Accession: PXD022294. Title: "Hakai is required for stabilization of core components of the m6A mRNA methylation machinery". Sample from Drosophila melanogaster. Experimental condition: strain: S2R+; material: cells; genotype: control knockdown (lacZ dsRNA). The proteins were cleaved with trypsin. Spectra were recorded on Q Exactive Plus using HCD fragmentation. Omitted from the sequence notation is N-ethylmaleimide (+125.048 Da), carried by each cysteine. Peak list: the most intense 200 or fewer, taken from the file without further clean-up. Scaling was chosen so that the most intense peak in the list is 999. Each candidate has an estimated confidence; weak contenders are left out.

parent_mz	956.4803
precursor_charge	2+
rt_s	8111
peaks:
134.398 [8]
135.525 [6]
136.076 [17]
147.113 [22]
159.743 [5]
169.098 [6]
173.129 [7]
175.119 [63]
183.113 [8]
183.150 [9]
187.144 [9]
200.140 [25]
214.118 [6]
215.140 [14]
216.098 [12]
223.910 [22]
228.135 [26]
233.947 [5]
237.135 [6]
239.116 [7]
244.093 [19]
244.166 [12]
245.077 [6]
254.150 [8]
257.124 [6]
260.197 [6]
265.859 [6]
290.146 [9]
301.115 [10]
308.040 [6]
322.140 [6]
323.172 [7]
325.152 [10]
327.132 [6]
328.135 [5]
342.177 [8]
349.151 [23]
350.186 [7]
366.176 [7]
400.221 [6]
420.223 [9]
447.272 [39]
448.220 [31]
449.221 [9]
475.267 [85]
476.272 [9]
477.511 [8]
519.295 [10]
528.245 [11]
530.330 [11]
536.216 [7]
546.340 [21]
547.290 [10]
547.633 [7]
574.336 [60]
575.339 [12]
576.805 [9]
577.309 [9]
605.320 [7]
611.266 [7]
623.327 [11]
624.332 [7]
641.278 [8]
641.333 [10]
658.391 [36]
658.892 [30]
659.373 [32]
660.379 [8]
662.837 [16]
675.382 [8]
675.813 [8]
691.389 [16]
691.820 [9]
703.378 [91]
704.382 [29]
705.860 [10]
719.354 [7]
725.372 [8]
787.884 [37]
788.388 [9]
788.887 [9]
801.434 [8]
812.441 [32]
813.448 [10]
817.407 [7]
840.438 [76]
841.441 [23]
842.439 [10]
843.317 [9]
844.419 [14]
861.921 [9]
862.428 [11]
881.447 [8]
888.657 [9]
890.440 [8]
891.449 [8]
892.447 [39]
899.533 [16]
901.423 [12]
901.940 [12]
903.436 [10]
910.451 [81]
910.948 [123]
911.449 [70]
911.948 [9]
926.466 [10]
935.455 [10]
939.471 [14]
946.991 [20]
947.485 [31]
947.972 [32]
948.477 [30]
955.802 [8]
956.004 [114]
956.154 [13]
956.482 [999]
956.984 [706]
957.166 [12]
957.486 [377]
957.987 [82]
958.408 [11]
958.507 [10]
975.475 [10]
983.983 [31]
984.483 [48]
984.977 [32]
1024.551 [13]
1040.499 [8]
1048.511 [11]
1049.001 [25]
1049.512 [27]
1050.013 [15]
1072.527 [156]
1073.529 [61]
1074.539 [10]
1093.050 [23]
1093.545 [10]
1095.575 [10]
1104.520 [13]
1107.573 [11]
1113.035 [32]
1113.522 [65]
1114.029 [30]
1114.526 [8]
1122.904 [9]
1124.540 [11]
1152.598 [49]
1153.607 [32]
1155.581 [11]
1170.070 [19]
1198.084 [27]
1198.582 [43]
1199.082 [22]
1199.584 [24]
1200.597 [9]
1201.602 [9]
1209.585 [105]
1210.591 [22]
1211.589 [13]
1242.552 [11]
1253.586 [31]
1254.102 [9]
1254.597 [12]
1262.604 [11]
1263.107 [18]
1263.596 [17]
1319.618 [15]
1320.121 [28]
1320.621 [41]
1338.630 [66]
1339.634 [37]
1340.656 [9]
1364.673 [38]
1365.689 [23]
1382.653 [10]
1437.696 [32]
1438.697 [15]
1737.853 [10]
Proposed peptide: [-17.0265]-QLLHVEHPNSDEILER 0.99
Theoretical neutral mass: 1910.9486 Da
Mass error: -1.4 ppm
Backbone bonds with an ion: 10 of 15
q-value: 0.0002
From protein: Spectrin beta chain (beta-Spec, Q00963)
Protein positions: 911-926
Precursor neutral mass: 1910.946 Da
Order not fixed by the main ion series: Q1-L2, N9-D11, I13-E15
Peak annotations:
mz,ion
956.482,precursor^2+
956.984,precursor^2+ 13C
957.486,precursor^2+ 13C2
1072.527,y9
1209.585,y10
703.378,b6
475.267,b4
957.987,precursor^2+ 13C3
840.438,b7
1338.630,y11
175.119,y1
1073.529,y9 13C
574.336,b5
447.272,a4
892.447,y15-NH3^2+
787.884,y13^2+
1339.634,y11 13C
947.972,precursor-NH3^2+
1437.696,y12
812.441,a7
659.373,y5
1253.586,b11
947.485,precursor-H2O^2+
948.477,precursor-NH3^2+ 13C
704.382,b6 13C
841.441,b7 13C
1210.591,y10 13C
546.340,a5
1438.697,y12 13C
844.419,y14^2+
1211.589,y10 13C2
1254.597,b11 13C
575.339,b5 13C
530.330,y4
975.475,y8
1737.853,b15
1074.539,y9 13C2
813.448,a7 13C
842.439,b7 13C2
788.887,y13^2+ 13C2
788.388,y13^2+ 13C
691.820,b12^2+
476.272,b4 13C
675.382,a6
660.379,y5 13C
366.176,internal HVE
719.354,y12^2+
400.221,y3-NH3
245.077,internal DE
237.135,internal HV